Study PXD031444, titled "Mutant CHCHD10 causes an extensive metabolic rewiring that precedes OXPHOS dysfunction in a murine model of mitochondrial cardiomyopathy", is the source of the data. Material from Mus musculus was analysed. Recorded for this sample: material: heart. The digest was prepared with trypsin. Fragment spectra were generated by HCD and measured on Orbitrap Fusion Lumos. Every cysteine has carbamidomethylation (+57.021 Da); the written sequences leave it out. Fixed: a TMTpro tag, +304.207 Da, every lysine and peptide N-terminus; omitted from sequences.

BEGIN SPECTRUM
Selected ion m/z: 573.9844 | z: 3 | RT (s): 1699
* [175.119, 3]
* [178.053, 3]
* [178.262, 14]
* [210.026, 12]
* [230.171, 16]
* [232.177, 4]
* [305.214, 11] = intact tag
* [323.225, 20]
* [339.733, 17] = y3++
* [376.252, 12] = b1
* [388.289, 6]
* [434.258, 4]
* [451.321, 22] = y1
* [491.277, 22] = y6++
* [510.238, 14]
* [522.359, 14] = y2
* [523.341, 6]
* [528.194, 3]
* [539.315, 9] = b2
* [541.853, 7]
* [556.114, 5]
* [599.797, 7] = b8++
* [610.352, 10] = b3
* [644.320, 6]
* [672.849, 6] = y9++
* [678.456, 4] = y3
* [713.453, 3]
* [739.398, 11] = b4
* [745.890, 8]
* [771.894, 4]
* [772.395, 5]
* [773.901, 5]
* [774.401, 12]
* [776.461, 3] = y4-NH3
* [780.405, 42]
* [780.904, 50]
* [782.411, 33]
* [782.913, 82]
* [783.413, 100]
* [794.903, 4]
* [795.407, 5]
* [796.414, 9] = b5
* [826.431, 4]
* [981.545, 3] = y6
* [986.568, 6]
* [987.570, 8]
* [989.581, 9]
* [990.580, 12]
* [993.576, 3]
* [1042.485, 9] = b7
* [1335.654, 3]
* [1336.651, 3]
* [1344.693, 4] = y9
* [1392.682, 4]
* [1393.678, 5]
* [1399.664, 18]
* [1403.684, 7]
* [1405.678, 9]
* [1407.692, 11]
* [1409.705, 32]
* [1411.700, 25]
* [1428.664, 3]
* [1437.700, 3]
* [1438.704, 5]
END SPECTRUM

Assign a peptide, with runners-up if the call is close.
AYAEGMN[Deamidated]RAK
How sure: very high, 99%

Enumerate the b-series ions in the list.
b1, b2, b3, b4, b5, b7 and b8.

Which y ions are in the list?
y1, y2, y3, y6 and y9.

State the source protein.
Citrate synthase, mitochondrial (Cs, Q9CZU6), residues 184 to 193.